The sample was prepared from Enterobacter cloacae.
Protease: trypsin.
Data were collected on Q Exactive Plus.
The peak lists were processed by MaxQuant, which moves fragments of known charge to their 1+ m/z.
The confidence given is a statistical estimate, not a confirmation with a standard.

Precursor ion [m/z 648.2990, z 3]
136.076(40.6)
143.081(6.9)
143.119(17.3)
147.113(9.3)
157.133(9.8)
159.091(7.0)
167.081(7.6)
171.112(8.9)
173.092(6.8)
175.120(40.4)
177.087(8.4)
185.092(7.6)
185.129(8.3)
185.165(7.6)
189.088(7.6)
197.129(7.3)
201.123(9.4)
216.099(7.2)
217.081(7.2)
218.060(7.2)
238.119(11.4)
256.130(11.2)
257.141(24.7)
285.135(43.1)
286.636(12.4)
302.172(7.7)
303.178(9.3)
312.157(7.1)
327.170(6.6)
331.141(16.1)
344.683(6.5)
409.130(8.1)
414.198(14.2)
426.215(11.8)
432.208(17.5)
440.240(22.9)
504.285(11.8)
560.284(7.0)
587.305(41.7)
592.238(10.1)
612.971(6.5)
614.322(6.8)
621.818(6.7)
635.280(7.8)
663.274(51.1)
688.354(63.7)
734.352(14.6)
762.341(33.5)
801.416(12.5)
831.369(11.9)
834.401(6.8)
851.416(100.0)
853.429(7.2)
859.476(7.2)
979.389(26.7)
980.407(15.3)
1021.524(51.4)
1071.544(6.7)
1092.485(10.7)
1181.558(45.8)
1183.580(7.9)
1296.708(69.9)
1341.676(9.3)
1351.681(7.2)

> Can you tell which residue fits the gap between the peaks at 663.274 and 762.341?
The spacing comes out at 99.067. That corresponds to valine (V), residue mass 99.068.

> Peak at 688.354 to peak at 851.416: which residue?
The spacing of 163.062 matches tyrosine (Y), whose residue mass is 163.063.

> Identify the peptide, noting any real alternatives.
HFFC[+57.0215]AVC[+57.0215]GIYTFHQR (99%)

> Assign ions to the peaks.
imm Y	136.076
AV-CO internal	143.119
AV internal	171.112
y1	175.120
C[+57.0215]G internal	218.060
a2	257.141
b2	285.135
y2	303.178
y5 2+	344.683
b3-H2O	414.198
y6 2+	426.215
b3	432.208
y3	440.240
y4	587.305
b4	592.238
a5	635.280
b5	663.274
y5	688.354
a6	734.352
b6	762.341
y6-NH3	834.401
y6	851.416
b8	979.389
y8	1021.524
b9	1092.485
y9	1181.558
y11	1351.681

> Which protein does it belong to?
GFA family protein (HWQ14_15740, A0A7H8UGT5), residues 71 to 85.

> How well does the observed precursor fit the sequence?
A theoretical m/z of 648.2995 puts the error at -0.8 ppm.